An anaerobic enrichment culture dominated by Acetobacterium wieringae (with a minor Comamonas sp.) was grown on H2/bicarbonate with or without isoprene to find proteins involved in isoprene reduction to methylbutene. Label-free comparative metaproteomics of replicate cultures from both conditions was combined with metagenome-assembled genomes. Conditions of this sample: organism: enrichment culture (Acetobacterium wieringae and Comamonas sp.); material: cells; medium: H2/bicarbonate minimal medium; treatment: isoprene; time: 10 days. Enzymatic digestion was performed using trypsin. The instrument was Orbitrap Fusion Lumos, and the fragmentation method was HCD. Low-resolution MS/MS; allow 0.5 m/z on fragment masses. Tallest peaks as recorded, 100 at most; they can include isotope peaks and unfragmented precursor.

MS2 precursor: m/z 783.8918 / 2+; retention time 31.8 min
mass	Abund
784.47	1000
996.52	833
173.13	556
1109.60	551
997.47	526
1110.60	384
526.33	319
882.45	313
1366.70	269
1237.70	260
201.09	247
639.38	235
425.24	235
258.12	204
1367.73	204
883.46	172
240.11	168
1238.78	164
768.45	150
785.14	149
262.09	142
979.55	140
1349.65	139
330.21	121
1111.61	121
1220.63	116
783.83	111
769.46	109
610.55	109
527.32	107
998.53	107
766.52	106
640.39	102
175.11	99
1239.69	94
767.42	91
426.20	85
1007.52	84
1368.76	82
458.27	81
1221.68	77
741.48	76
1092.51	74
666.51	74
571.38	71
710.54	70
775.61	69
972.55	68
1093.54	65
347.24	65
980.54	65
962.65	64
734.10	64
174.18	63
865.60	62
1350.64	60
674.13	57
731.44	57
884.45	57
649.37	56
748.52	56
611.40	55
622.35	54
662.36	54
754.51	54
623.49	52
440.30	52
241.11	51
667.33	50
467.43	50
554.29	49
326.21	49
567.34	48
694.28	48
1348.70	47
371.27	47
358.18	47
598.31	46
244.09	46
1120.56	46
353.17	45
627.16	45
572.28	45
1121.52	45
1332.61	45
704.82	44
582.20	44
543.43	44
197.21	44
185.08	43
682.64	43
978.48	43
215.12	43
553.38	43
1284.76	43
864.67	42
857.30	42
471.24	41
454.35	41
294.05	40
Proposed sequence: SIEQLNNELTYSR
Confidence in the match: 99%
Modified residues: none
Monoisotopic mass: 1565.7686 Da
Precursor mass error: +0.3 ppm
Bonds covered: 11 of 12
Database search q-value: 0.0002
Labelled peaks: 173.13 a2, 175.11 y1, 201.09 b2, 244.09 y2-H2O, 262.09 y2, 330.21 b3, 425.24 y3, 426.20 y3 M+1, 440.30 b4-H2O, 458.27 b4, 526.33 y4, 527.32 y4 M+1, 543.43 a5, 553.38 b5-H2O, 554.29 b5-NH3, 571.38 b5, 622.35 y5-NH3, 639.38 y5, 640.39 y5 M+1, 768.45 y6, 882.45 y7, 883.46 y7 M+1, 978.48 y8-H2O, 979.55 y8-NH3, 980.54 y8-NH3 M+1, 996.52 y8, 997.47 y8 M+1, 1092.51 y9-NH3, 1093.54 y9-NH3 M+1, 1109.60 y9, 1110.60 y9 M+1, 1220.63 y10-NH3, 1221.68 y10-NH3 M+1, 1237.70 y10, 1238.78 y10 M+1, 1348.70 y11-H2O, 1349.65 y11-NH3, 1350.64 y11-NH3 M+1, 1366.70 y11, 1367.73 y11 M+1